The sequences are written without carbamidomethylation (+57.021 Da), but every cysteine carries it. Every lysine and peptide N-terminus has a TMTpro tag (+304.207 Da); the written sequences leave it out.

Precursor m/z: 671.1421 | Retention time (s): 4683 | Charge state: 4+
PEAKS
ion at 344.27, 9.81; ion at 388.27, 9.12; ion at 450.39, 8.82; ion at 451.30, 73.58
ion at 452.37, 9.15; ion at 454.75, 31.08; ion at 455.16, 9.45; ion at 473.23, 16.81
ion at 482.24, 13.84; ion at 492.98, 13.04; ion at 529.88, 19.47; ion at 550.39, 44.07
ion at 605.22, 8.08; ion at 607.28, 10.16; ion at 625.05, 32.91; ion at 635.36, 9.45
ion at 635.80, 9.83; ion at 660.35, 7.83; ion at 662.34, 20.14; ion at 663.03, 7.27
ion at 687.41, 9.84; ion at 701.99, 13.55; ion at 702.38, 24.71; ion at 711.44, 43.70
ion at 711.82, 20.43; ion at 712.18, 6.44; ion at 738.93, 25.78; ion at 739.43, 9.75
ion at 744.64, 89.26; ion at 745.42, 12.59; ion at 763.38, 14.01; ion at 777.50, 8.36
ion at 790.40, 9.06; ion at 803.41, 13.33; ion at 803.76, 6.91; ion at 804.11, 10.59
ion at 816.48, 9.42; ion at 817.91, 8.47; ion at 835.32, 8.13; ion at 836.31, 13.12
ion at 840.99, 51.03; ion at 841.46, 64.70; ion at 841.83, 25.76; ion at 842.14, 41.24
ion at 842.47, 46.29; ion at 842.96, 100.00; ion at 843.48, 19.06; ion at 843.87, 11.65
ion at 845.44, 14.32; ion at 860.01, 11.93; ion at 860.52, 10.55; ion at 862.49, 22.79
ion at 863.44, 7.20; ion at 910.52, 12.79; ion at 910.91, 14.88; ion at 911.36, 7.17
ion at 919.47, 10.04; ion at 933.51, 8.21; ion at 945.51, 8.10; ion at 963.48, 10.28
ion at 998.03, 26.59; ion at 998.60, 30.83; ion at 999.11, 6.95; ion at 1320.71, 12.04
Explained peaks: 344.27 -> y3 2+ | 451.30 -> y1 | 452.37 -> y1 iso1 | 550.39 -> y2 | 625.05 -> y5 2+ | 662.34 -> b3 | 687.41 -> y3 | 711.44 -> b13 3+ | 738.93 -> y7 2+ | 744.64 -> b14 3+ | 763.38 -> b4 | 803.41 -> y8 2+ | 816.48 -> y4 | 860.01 -> y9 2+ | 862.49 -> b5 | 863.44 -> b5 iso1 | 910.52 -> y10 2+ | 933.51 -> b11 2+ | 945.51 -> b6-H2O | 963.48 -> b6 | 998.03 -> b12 2+ | 1320.71 -> b9
Candidate sequences:
#1 ELDTVTLEDIKEHVK (0.99)
Elemental formula: C101[13C]21H204N22[15N]6O37; Calculated monoisotopic mass: 2680.5469 Da; Cleavages seen: 12 of 14; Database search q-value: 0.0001; Taxon: Homo sapiens; Precursor neutral mass: 2680.539 Da; Order not shown by the fragments: E1-D3

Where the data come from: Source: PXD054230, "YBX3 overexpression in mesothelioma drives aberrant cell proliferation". Organism: Homo sapiens. The sample: material: cultured cells; mixed conditions: mesothelioma patient-derived cell lines 7T, 8T, 13T and healthy primary control cells. Peptides were generated by digestion with trypsin. Fragmentation was carried out by CID, with Orbitrap Fusion Lumos as the instrument. Fragments were measured at unit resolution, so match them within 0.5 m/z.